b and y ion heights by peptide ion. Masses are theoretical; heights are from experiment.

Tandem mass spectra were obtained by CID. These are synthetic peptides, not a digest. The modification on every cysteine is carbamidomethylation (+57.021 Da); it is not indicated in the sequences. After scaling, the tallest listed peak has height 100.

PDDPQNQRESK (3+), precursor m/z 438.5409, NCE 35
147.113	3	y1
213.087	9	b2
234.145	19	y2
324.177	1	y5++
328.114	36	b3
363.187	2	y3
381.199	1	y6++
425.167	3	b4
445.228	2	y7++
476.218	6	b8++
493.754	100	y8++
540.739	21	b9++
551.268	25	y9++
553.225	3	b5
584.255	8	b10++
608.781	15	y10++
647.347	1	y5
761.390	1	y6
795.327	1	b7

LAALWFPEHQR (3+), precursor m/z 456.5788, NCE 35
175.119	1	y1
185.128	10	b2
220.622	1	y3++
256.166	4	b3
285.143	1	y4++
303.178	1	y2
333.670	4	y5++
369.250	3	b4
407.204	6	y6++
440.236	1	y3
500.243	18	y7++
555.329	1	b5
556.785	13	y8++
569.279	1	y4
592.304	100	y9++
627.823	17	y10++
666.332	3	y5
702.397	1	b6
813.400	1	y6
928.493	1	b8
999.480	1	y7

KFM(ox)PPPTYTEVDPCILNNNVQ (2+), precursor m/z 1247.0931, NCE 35
360.188	1	y3
423.206	8	b3
474.231	1	y4
520.259	1	b4
588.274	6	y5
617.312	1	b5
654.321	1	b11++
701.358	9	y6
714.364	1	b6
760.361	1	b13++
814.442	3	y7
815.412	5	b7
840.376	1	b14++
896.918	2	b15++
953.460	3	b16++
974.472	1	y8
978.475	14	b8
1010.481	4	b17++
1071.525	81	y9
1079.523	9	b9
1124.524	15	b19++
1174.058	76	b20++
1186.552	28	y10
1208.566	11	b10
1285.620	4	y11
1307.634	50	b11
1414.663	4	y12
1422.661	100	b12
1515.711	6	y13
1519.714	1	b13
1678.774	2	y14
1679.744	5	b14
1779.822	1	y15
1792.828	18	b15
1876.875	1	y16
1905.912	15	b16
1973.927	2	y17

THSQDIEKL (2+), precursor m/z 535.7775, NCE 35
239.114	52	b2
260.197	14	y2
285.119	1	b5++
309.179	1	y5++
326.146	6	b3
341.661	1	b6++
373.208	1	y6++
389.239	7	y3
406.183	1	b7++
454.204	3	b4
470.230	12	b8++
485.254	27	y8++
502.324	21	y4
569.231	21	b5
617.350	5	y5
682.315	20	b6
745.409	11	y6
811.358	62	b7
832.441	100	y7
939.453	6	b8